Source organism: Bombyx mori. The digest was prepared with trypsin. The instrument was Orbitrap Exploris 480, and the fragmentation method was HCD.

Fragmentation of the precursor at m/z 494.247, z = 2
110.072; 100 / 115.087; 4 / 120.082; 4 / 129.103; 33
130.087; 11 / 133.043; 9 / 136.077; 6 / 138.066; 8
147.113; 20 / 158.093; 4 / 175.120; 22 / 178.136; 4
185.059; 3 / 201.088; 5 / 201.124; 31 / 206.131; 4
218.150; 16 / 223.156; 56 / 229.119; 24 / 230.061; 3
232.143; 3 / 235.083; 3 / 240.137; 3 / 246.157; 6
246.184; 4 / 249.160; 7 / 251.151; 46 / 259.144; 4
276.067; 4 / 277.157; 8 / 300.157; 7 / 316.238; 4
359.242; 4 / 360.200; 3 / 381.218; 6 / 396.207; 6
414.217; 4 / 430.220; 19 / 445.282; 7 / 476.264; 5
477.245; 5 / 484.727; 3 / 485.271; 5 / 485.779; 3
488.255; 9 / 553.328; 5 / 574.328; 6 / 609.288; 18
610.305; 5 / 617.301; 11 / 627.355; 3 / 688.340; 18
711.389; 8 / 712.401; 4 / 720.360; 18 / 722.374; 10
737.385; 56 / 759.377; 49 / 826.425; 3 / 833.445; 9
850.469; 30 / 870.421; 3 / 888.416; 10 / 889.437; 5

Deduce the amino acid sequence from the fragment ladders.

The uncharged mass of the precursor at m/z 494.247 (2+) is 986.479 Da.

y ladder, starting at 19.018 for water plus a proton, read from the C-terminus:
y1 175.120: +156.102 = R
y2 246.157: +71.037 = A
y3 360.200: +114.043 = N
y4 488.255: +128.055 = Q
y5 617.301: +129.046 = E
y6 688.340: +71.039 = A
y7 759.377: +71.037 = A
y8 888.416: +129.039 = E
Difference between MH+ and the last y ion: 99.07 = V

Take a proton (1.007) as the start and read the b series from the N-terminus:
b2 229.119: +228.112 = tentatively D + L/I, or E + V, or M + P, order unknown
b3 300.157: +71.038 = A

The matched peptide is VEAAEQNAR, calculated mass 986.478 Da.

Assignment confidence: 99%
What each peak is:
y1-NH3	158.093
y1	175.120
a2	201.124
b2	229.119
y2	246.157
b3	300.157
y3	360.200
y4	488.255
y5	617.301
y6	688.340
y7	759.377
y8	888.416